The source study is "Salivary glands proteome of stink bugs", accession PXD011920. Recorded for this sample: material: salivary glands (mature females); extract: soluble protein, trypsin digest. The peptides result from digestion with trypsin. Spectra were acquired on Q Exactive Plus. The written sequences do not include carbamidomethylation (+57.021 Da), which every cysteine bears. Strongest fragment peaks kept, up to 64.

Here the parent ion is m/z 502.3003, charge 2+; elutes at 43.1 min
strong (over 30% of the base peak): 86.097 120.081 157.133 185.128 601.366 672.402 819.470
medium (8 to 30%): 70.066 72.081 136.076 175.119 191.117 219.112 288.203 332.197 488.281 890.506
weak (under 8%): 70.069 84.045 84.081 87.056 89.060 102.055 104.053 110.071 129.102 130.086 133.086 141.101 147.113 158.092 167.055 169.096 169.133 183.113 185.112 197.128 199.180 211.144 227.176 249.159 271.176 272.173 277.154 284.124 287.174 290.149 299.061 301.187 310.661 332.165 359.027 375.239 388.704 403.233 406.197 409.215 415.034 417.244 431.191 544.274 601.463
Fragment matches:
175.119 y(1)
288.203 y(2)
417.244 y(3)
488.281 y(4)
601.366 y(5)
301.187 y(5)^2+
672.402 y(6)
819.470 y(7)
890.506 y(8)
185.128 b(2)
332.197 b(3)
403.233 b(4)
158.092 y(1)-NH3
271.176 y(2)-NH3
157.133 a(2)
375.239 a(4)
191.117 AF-CO internal
219.112 AF internal
290.149 AFA internal
84.045 imm. E-H2O
86.097 imm. L/I
102.055 imm. E
120.081 imm. F
Sequences that fit:
1) IAFALAELR 99%
Modified residues: none; Molecular formula: C47H78N12O12; Theoretical neutral mass: 1002.5862 Da; Mass error: -0.2 ppm; Cleavages seen: 8 of 8; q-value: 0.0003